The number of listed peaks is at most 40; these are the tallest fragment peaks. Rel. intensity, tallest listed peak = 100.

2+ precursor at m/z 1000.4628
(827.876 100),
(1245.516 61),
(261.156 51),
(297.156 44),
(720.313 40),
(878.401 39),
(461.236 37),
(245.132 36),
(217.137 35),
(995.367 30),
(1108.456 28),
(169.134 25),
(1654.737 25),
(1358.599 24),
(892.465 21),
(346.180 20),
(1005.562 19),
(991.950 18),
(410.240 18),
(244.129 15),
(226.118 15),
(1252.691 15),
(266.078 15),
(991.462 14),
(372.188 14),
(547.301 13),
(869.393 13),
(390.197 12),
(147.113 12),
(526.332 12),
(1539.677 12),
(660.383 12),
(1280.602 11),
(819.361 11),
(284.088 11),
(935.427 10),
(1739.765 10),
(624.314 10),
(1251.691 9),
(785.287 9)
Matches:
* LMTPAQIHIC(cam)DGSDAENK, secure, 99%
Modifications: carbamidomethylation on C10
Theoretical neutral mass: 1998.9139 Da
Cleavages seen: 11 of 17
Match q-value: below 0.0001
Source protein: phosphoenolpyruvate carboxykinase (GTP) (NEMVEDRAFT_v1g166166, A7S416)
Location: 28-45
Species: Nematostella vectensis
Order not fixed by the main ion series: L1-M2, P4-Q6, C10-D11, G12-D14
Marked peaks: y_1 (147.113) | a_2 (217.137) | y_2-NH3 (244.129) | b_2 (245.132) | y_2 (261.156) | internal-PAQ (297.156) | b_3 (346.180) | y_3-H2O (372.188) | y_3 (390.197) | internal-PAQI (410.240) | y_4 (461.236) | internal-PAQIH (547.301) | b_6-H2O (624.314) | internal-PAQIHI (660.383) | y_7 (720.313) | y_15-NH3++ (819.361) | y_15++ (827.876) | y_16-H2O++ (869.393) | y_16++ (878.401) | b_8 (892.465) | parent-H2O++ (991.462) | parent-NH3++ (991.950) | y_9 (995.367) | b_9 (1005.562) | y_10 (1108.456) | y_11 (1245.516) | b_11 (1280.602) | y_12 (1358.599) | b_14 (1539.677) | y_15 (1654.737) | b_16 (1739.765)

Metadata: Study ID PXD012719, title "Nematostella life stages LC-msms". The biological material was derived from Nematostella vectensis. The peptides come from proteins digested with trypsin. How were the spectra acquired? On Q Exactive, using HCD.